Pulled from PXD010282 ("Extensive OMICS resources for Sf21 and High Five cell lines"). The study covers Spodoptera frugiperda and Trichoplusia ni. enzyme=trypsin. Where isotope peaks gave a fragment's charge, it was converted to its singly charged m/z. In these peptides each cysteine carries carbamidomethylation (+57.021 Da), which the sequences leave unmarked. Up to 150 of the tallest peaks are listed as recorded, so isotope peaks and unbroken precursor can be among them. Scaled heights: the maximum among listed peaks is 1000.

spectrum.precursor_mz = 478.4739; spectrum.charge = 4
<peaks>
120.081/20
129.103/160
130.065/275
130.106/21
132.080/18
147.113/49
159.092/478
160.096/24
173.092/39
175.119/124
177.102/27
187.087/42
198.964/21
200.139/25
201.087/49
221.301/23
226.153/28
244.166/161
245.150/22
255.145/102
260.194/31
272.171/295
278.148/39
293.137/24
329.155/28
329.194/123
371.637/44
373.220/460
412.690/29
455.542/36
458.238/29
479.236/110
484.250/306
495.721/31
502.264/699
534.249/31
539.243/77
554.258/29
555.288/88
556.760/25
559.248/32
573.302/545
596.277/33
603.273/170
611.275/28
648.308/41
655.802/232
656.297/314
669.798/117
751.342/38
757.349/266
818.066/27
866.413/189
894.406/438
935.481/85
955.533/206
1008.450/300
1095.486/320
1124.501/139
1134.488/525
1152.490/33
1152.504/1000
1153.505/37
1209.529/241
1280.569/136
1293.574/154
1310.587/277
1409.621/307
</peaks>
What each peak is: y1 (175.119) | y2 (272.171) | y3 (373.220) | y4 (502.264) | y5 (573.302) | b5 (603.273) | b7 (757.349) | b8 (894.406) | b9 (1008.450) | b10 (1095.486) | b11 (1152.504) | b12²⁺ (669.798) | b13 (1409.621) | y2-NH3 (255.145) | y4-H2O (484.250) | y5-H2O (555.288) | y5-H2O²⁺ (278.148) | b5-H2O²⁺ (293.137) | b9-H2O²⁺ (495.721) | b10-H2O²⁺ (539.243) | b11-H2O (1134.488) | a8 (866.413) | AE-CO internal (173.092) | AE internal (201.087) | imm(W) (159.092) | imm(W) isotope (160.096) | b11 isotope (1153.505)
Matches:
  TDRETPGHNSGWAETPR (confidence 99%)
Modifications: none; Molecular formula: C79H119N27O29; Calculated monoisotopic mass: 1909.8667 Da; Share of listed intensity explained: 67%; Bond coverage: 11 of 16; Precursor neutral mass: 1909.866 Da; Residues the ladder does not order: T1-T5, P6-G7